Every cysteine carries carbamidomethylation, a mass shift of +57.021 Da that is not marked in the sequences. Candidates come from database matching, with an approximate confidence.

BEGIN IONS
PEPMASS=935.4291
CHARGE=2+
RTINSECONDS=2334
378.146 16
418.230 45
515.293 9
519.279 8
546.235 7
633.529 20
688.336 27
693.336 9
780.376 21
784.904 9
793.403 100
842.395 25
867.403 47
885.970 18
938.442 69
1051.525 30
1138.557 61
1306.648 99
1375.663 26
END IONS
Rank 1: DAPIS[+79.9663]PASIASSSSTPSSK, probability 99%
Molecular formula: C74H125N20O34P
Error: +1.7 ppm
Bonds covered: 10 of 18
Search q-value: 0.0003
Taxon: Homo sapiens
Neutral mass: 1868.844 Da
Identified fragments:
418.230,y4
519.279,y5
546.235,internal PIS[+79.9663]PA
688.336,y15-H3PO4++
693.336,y7
780.376,y8
793.403,y17-H3PO4++
842.395,y17++
867.403,y9
938.442,y10
1051.525,y11
1138.557,y12
1306.648,y14
1375.663,y15-H3PO4

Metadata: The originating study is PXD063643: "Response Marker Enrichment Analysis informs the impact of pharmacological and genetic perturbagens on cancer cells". The sample comes from Homo sapiens. This study builds and validates an enrichment method, Response Marker Enrichment Analysis, for inferring the effects of drugs on cancer cells from proteomics data. In this phosphoproteomics set, three acute myeloid leukaemia cell lines (P31/FUJ, MV4-11, HL-60) were treated with cytarabine for 2, 6 or 24 hours or left as controls, in triplicate, to build compound activity marker signatures. Conditions of this sample: strain: MV4-11; material: acute myeloid leukaemia cell line cells; health: acute myeloid leukaemia; extract: phosphopeptide enrichment (TiO2). Protease: trypsin. Measurements were performed with Q Exactive as the instrument.